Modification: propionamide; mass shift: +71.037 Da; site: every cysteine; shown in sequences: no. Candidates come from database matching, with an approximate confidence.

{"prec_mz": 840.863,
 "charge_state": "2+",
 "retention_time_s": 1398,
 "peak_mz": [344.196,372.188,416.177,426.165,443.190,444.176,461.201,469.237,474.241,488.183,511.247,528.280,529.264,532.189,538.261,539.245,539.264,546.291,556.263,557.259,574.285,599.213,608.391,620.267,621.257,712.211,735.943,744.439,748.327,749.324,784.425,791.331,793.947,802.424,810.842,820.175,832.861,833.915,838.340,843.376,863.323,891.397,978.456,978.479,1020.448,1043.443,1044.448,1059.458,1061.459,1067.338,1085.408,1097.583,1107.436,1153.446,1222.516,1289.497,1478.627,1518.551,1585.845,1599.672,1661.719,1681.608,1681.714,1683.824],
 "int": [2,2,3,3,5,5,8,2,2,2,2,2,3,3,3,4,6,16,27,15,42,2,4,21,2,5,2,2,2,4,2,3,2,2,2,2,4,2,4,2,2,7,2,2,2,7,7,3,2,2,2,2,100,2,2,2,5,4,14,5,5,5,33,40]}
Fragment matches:
ion	m/z
y8	1107.436
b6	574.285
y4	620.267
a6	546.291
b6-NH3	557.259
b5	461.201
b10-NH3	1044.448
b10-H2O	1043.443
b5-NH3	444.176
b5-H2O	443.190
y12	1478.627
y5	748.327
b10	1061.459
int GSNI	372.188
int PM[+15.9949]DQ	488.183
Interpretation: TTGSNIPM[+15.9949]DQPCCR [fairly confident]
PTMs: oxidation on M8
Formula: C65H109N21O25S3
Share of listed intensity explained: 50%
Cleavages seen: 5 of 13
Order taken from the database: G3-N5, P7-D9, P11-R14

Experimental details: In terms of species, the sample is from Homo sapiens. Experimental condition: material: cerebral cortex; clinical group: Alzheimer disease; extract: sarkosyl-insoluble fraction. Proteins were proteolysed with trypsin. Mass spectrometer: timsTOF Pro.